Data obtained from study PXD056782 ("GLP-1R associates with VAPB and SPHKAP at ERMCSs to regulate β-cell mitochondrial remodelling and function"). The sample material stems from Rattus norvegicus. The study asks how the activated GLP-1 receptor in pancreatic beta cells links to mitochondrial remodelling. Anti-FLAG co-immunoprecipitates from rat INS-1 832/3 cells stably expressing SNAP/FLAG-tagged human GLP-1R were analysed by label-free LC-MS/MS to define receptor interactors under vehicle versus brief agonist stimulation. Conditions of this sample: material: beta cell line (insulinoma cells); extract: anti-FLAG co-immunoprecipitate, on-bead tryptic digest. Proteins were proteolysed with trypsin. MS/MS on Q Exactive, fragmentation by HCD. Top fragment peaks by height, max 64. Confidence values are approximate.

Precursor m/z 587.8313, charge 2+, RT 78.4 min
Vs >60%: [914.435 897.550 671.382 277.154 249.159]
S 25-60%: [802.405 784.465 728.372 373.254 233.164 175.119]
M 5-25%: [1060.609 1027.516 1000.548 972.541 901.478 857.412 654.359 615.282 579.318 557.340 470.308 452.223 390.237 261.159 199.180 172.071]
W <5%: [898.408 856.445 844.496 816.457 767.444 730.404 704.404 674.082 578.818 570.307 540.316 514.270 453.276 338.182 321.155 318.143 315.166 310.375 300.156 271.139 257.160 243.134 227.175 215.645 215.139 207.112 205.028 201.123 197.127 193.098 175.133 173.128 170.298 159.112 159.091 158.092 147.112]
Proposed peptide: NGVAPIIDVVR, carrying a sodium ion in place of a proton (+21.982 Da) at an undetermined site [0.55] or TRVLSQESVR [0.15]
Different peptides fit this precursor.
Precursor neutral mass: 1173.648 Da
Interpreted peaks for the first candidate: y1 = 175.119; y3 = 373.254; y10 = 1060.609; b2 = 172.071; b3 = 271.139; b8 = 802.405; b9 = 901.478; b10 = 1000.548; y1-NH3 = 158.092; y2-NH3 = 257.160; y7-NH3 = 816.457; a10 = 972.541; prec-NH3++ = 579.318